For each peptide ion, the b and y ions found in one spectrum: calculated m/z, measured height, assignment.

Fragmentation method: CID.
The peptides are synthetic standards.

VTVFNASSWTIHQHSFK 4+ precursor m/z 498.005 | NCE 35
* (147.113,1) y1
* (173.429,8) y4+++
* (191.110,1) y3++
* (201.123,19) b2
* (216.115,1) y5+++
* (259.640,1) y4++
* (294.181,1) y2
* (299.496,1) y7+++
* (300.192,1) b3
* (323.669,1) y5++
* (333.179,1) y8+++
* (381.213,1) y3
* (392.198,4) y6++
* (447.260,5) b4
* (448.741,8) y7++
* (476.905,8) y12+++
* (514.920,4) y13+++
* (518.272,1) y4
* (561.303,16) b5
* (565.946,1) b15+++
* (592.304,25) y9++
* (630.648,1) y16+++
* (632.340,13) b6
* (635.820,100) y10++
* (646.331,1) y5
* (672.341,1) b12++
* (714.855,13) y12++
* (719.372,1) b7
* (736.370,1) b13++
* (771.876,25) y13++
* (783.390,1) y6
* (806.404,1) b8
* (845.410,14) y14++
* (848.416,1) b15++
* (896.474,1) y7
* (921.950,1) b16++
* (992.484,1) b9
* (997.521,1) y8
* (1093.531,1) b10
* (1270.633,1) y10

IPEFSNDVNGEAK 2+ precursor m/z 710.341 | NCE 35
* (211.144,1) b2
* (218.150,2) y2
* (340.187,3) b3
* (347.193,1) y3
* (404.214,3) y4
* (467.217,1) y9++
* (487.255,2) b4
* (518.257,6) y5
* (540.751,1) y10++
* (574.287,1) b5
* (605.273,1) y11++
* (617.325,9) y6
* (653.799,100) y12++
* (688.330,2) b6
* (732.352,4) y7
* (803.357,5) b7
* (846.395,7) y8
* (902.425,2) b8
* (933.427,17) y9
* (1016.468,1) b9
* (1073.490,1) b10
* (1080.496,21) y10
* (1202.532,5) b11
* (1209.538,13) y11
* (1273.570,2) b12
* (1306.591,3) y12

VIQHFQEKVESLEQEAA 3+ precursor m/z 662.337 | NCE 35
* (213.160,1) b2
* (290.135,1) y3
* (313.176,1) b5++
* (341.218,1) b3
* (377.206,1) b6++
* (418.193,2) y4
* (478.277,1) b4
* (547.236,6) y5
* (552.283,2) y10++
* (555.309,1) b9++
* (619.830,22) b10++
* (625.346,1) b5
* (680.833,1) y12++
* (719.888,23) b12++
* (747.352,6) y7
* (753.404,1) b6
* (754.367,2) y13++
* (784.409,26) b13++
* (822.897,2) y14++
* (848.439,22) b14++
* (876.395,2) y8
* (882.447,2) b7
* (912.960,100) b15++
* (943.468,2) y16++
* (948.479,13) b16++
* (975.463,1) y9
* (1010.542,1) b8
* (1103.558,1) y10
* (1109.610,1) b9
* (1232.600,1) y11
* (1238.653,1) b10
* (1325.685,1) b11
* (1438.769,1) b12
* (1567.812,1) b13

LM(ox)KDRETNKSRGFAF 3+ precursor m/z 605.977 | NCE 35
* (237.123,2) y2
* (261.127,5) b2
* (299.161,1) y5++
* (330.679,1) b5++
* (384.192,1) y3
* (395.200,1) b6++
* (406.724,2) y7++
* (441.213,4) y4
* (445.724,1) b7++
* (463.746,3) y8++
* (502.745,7) b8++
* (504.249,10) b4
* (514.270,16) y9++
* (566.793,17) b9++
* (578.791,31) y10++
* (597.314,9) y5
* (656.841,33) y11++
* (660.350,2) b5
* (684.346,21) y6
* (688.359,4) b11++
* (714.355,21) y12++
* (778.402,100) y13++
* (789.392,6) b6
* (790.404,14) b13++
* (812.441,10) y7
* (825.923,41) b14++
* (851.920,11) y14++
* (890.440,1) b7
* (926.484,3) y8
* (1004.483,1) b8
* (1027.532,2) y9
* (1132.578,1) b9
* (1156.575,1) y10

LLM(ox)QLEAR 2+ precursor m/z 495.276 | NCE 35
* (175.119,4) y1
* (227.175,19) b2
* (246.156,24) y2
* (308.674,1) y5++
* (374.211,22) b3
* (375.199,36) y3
* (382.192,100) y6++
* (438.734,29) y7++
* (488.283,18) y4
* (502.269,4) b4
* (615.353,16) b5
* (616.341,55) y5
* (744.396,15) b6
* (763.377,96) y6
* (815.433,4) b7
* (876.461,3) y7

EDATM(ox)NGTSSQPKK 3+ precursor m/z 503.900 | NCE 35
* (147.113,1) y1
* (186.634,2) y3++
* (245.077,1) b2
* (250.663,2) y4++
* (275.208,1) y2
* (294.179,4) y5++
* (316.114,2) b3
* (337.695,15) y6++
* (372.261,12) y3
* (388.219,7) y7++
* (416.730,42) y8++
* (417.162,42) b4
* (473.751,79) y9++
* (547.269,81) y10++
* (564.197,1) b5
* (597.793,100) y11++
* (633.311,19) y12++
* (674.383,4) y6
* (678.240,1) b6
* (682.293,24) b13++
* (690.825,7) y13++
* (735.261,1) b7
* (775.431,1) y7
* (832.452,1) y8
* (836.309,1) b8
* (923.341,1) b9
* (946.495,1) y9
* (1138.432,1) b11

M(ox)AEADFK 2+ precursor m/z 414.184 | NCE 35
* (147.113,3) y1
* (219.080,16) b2
* (294.181,100) y2
* (305.148,2) y5++
* (348.122,12) b3
* (409.208,1) y3
* (419.159,1) b4
* (480.245,15) y4
* (534.186,67) b5
* (609.288,28) y5
* (680.325,9) y6
* (681.255,4) b6

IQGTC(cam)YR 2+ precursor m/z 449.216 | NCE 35
* (175.119,3) y1
* (242.150,31) b2
* (299.171,2) b3
* (300.134,1) y4++
* (338.182,2) y2
* (392.674,13) y6++
* (400.219,2) b4
* (498.213,3) y3
* (560.250,1) b5
* (599.261,4) y4
* (656.282,100) y5
* (723.313,1) b6
* (784.341,3) y6

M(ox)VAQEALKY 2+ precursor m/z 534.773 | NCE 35
* (182.081,12) y1
* (247.111,19) b2
* (310.176,48) y2
* (312.174,1) y5++
* (318.148,14) b3
* (376.203,1) y6++
* (411.721,2) y7++
* (423.260,11) y3
* (444.236,30) b8++
* (446.207,5) b4
* (461.256,1) y8++
* (494.297,16) y4
* (575.249,6) b5
* (623.340,12) y5
* (646.286,12) b6
* (751.398,19) y6
* (759.371,100) b7
* (822.436,69) y7
* (887.466,25) b8
* (921.504,3) y8

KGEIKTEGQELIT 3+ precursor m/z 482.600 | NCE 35
* (186.124,1) b2
* (233.150,2) y2
* (278.676,1) b5++
* (315.166,1) b3
* (329.200,1) b6++
* (346.234,1) y3
* (393.721,1) b7++
* (422.232,1) b8++
* (428.250,1) b4
* (475.276,1) y4
* (486.261,1) b9++
* (550.783,3) b10++
* (556.345,1) b5
* (566.316,1) y10++
* (603.335,1) y5
* (607.325,21) b11++
* (657.393,1) b6
* (659.348,1) y12++
* (660.356,1) y6
* (663.867,100) b12++
* (786.436,1) b7
* (789.399,1) y7
* (843.457,1) b8
* (890.447,1) y8
* (971.516,1) b9

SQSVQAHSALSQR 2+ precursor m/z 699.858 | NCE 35
* (216.098,13) b2
* (303.130,19) b3
* (303.178,19) y2
* (331.185,3) y6++
* (390.210,43) y3
* (402.198,4) b4
* (413.196,3) b8++
* (435.233,5) y8++
* (499.262,25) y9++
* (503.294,28) y4
* (505.257,4) b10++
* (530.257,3) b5
* (548.773,44) b11++
* (548.797,44) y10++
* (574.331,47) y5
* (592.313,59) y11++
* (601.294,17) b6
* (656.342,8) y12++
* (661.363,97) y6
* (738.353,42) b7
* (798.422,100) y7
* (825.385,15) b8
* (869.459,73) y8
* (896.422,15) b9
* (997.517,76) y9
* (1009.506,41) b10
* (1096.538,16) b11
* (1096.586,16) y10
* (1183.618,23) y11
* (1224.597,6) b12

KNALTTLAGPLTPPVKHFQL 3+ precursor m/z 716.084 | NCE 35
* (214.137,1) b4++
* (243.145,5) b2
* (260.160,3) y2
* (314.182,2) b3
* (315.184,1) b6++
* (336.695,1) y5++
* (371.727,1) b7++
* (386.229,2) y6++
* (407.229,3) y3
* (407.245,3) b8++
* (427.266,8) b4
* (434.756,7) y7++
* (435.756,3) b9++
* (483.282,87) y8++
* (484.282,23) b10++
* (528.314,7) b5
* (533.806,13) y9++
* (540.824,2) b11++
* (544.288,6) y4
* (590.348,2) y10++
* (591.348,25) b12++
* (629.362,13) b6
* (638.874,16) y11++
* (639.874,6) b13++
* (667.385,20) y12++
* (672.383,22) y5
* (688.401,5) b14++
* (702.904,8) y13++
* (742.446,10) b7
* (759.446,5) y14++
* (771.451,2) y6
* (809.969,6) y15++
* (813.483,16) b8
* (860.493,18) y16++
* (868.504,21) y7
* (870.504,33) b9
* (870.512,33) b17++
* (917.035,11) y17++
* (944.046,45) b18++
* (952.554,20) y18++
* (965.557,100) y8
* (967.557,19) b10
* (1008.075,5) b19++
* (1009.575,76) y19++
* (1066.604,13) y9
* (1080.641,10) b11
* (1179.688,1) y10
* (1181.689,32) b12
* (1276.741,3) y11
* (1278.742,1) b13
* (1333.763,2) y12
* (1375.794,1) b14
* (1404.800,1) y13
* (1474.863,1) b15
* (1517.884,1) y14
* (1602.958,1) b16
* (1618.932,1) y15
* (1719.979,1) y16